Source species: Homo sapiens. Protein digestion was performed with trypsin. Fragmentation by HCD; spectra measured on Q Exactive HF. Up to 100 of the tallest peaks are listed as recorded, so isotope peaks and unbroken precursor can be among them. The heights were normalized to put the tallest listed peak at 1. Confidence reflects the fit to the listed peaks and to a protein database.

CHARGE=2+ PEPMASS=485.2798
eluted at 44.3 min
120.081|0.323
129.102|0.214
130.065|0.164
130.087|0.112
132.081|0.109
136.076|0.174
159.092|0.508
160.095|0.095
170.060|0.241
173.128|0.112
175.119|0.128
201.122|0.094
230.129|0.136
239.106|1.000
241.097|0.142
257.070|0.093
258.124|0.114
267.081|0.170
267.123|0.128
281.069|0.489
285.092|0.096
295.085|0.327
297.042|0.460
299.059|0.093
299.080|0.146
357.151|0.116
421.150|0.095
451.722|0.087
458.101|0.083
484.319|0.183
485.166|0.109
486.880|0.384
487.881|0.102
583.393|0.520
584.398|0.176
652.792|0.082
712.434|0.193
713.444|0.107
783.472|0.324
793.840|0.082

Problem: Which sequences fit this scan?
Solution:
* WAEPIVVR (99%)

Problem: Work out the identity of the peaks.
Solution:
y1+ +R: 175.119
y5+: 583.393
y6+ +E: 712.434
y7+ +A: 783.472
b2+ +WA: 258.124
a2+: 230.129
immonium W: 159.092
immonium W isotope: 160.095
y5+ isotope: 584.398
y6+ isotope: 713.444

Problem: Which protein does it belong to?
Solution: Myotonin-protein kinase (DMPK, Q09013), residues 53 to 60.